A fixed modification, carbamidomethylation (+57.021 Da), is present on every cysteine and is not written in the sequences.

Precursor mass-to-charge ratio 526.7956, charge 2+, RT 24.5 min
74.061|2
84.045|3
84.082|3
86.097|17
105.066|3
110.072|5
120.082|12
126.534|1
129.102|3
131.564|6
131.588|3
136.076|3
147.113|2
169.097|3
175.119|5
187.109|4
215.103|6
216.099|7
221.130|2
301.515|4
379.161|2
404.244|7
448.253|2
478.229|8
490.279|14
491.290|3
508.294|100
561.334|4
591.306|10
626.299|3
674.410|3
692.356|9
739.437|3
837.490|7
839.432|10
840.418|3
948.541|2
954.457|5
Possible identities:
* SQYILSVSR, 99%
PTMs: none; Calculated mass: 1051.5662 Da; Explained intensity: 21%; Source protein: Kynurenine 3-monooxygenase (KMO, O15229); Location: 103-111; Order not fixed by the main ion series: S1-Q2, V7-S8
Fragment assignments: 175.119 (y1); 448.253 (y4); 561.334 (y5); 674.410 (y6); 837.490 (y7); 216.099 (b2); 379.161 (b3); 692.356 (b6); 84.045 (imm(Q-NH3)); 86.097 (imm(L/I)); 136.076 (imm(Y))

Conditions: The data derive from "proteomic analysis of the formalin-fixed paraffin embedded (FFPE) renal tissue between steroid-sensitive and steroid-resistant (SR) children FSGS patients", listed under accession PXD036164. The sample derives from Homo sapiens. The sample: material: kidney biopsy, formalin-fixed paraffin-embedded; clinical group: focal segmental glomerulosclerosis (children). Cleaved with trypsin. Instrument used: Q Exactive HF. Fragmentation used: HCD.